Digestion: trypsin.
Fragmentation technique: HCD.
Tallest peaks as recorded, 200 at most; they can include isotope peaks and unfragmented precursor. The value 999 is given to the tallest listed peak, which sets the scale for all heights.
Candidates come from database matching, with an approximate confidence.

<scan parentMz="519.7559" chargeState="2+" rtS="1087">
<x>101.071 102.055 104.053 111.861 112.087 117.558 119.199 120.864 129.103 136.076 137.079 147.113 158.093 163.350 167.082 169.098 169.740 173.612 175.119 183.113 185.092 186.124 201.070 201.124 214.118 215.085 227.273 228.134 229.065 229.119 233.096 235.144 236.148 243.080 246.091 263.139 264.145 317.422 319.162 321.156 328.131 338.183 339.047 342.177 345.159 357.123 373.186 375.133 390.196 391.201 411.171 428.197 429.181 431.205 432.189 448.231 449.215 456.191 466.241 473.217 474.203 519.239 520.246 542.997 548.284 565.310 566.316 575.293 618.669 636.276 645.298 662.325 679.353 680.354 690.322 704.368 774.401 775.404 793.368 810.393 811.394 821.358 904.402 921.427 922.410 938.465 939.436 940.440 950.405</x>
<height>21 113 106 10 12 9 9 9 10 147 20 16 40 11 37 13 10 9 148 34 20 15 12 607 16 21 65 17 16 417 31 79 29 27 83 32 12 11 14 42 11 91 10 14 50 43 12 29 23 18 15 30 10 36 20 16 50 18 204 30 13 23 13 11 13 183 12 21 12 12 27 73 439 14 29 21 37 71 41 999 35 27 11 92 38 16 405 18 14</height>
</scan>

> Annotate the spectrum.
810.393  y(6)
201.124  a(2)
679.353  y(5)
229.119  b(2)
939.436  y(7)
466.241  y(3)
565.310  y(4)
175.119  y(1)
136.076  imm. Y
102.055  imm. E
104.053  imm. M
921.427  y(7)-H2O
338.183  y(2)
246.091  internal MN
662.325  y(5)-NH3
449.215  y(3)-NH3
345.159  internal MNV
357.123  internal EMN-H2O
321.156  y(2)-NH3
793.368  y(6)-NH3
158.093  y(1)-NH3
922.410  y(7)-NH3
811.394  y(6) isotope
473.217  internal MNVQ
375.133  internal EMN
101.071  imm. Q
137.079  imm. Y isotope
456.191  b(4)-H2O
940.440  y(7) isotope
391.201  internal VQY
228.134  internal VQ
448.231  y(3)-H2O
214.118  internal NV
186.124  internal NV-CO
680.354  y(5) isotope
342.177  internal NVQ
474.203  b(4)
548.284  y(4)-NH3
566.316  y(4) isotope
112.087  imm. R-NH3

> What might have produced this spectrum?
VEMNVQYR
Confidence: high, 99%
Apparently also in the isolation window: VYAAIEAGDK, charge 2, m/z 518.77; its peaks: y(1) 147.113, b(2) 263.139, y(3) 319.162, y(4) 390.196, y(5) 519.239, y(8) 774.401, b(8) 775.404